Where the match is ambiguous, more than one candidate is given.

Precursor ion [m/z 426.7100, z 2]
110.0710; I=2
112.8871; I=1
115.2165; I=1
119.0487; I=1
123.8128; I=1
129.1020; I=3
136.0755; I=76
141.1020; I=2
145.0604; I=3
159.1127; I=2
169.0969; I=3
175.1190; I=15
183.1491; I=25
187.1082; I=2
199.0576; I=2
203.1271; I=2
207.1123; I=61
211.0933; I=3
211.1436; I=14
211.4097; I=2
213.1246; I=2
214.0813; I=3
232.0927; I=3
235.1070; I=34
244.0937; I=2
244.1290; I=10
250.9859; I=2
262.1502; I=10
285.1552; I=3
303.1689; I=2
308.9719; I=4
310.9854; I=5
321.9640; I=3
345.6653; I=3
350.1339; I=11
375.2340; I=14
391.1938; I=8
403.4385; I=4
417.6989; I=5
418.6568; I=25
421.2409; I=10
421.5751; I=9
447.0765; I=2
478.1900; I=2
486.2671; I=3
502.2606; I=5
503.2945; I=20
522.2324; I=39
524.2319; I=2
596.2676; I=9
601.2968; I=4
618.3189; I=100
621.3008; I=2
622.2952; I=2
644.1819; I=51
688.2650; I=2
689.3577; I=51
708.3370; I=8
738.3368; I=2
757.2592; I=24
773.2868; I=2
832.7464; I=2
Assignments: y1 +R 175.1190; y2 +S 262.1502; y3 +I 375.2340; y4 +Q 503.2945; y5 +D 618.3189; y6 +A 689.3577; b2 +YA 235.1070; b3 +D 350.1339; b4 +Q 478.1900; y4-NH3 486.2671; y5-NH3 601.2968; a2 207.1123; int. DQ 244.0937; imm(Y) 136.0755
Candidate peptides:
1. YADQISR [highly likely, 90%]
PTMs: none
Calculated monoisotopic mass: 851.4137 Da
Precursor neutral mass: 851.405 Da
Order taken from the database: none
Probably mixed in: SGSVMSER/2 at m/z 426.70, with b2 145.0604; b3 232.0927; y3 391.1938; y4 522.2324; y5 621.3008; y6 708.3370

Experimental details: The sample was obtained from Homo sapiens. These are HCD spectra.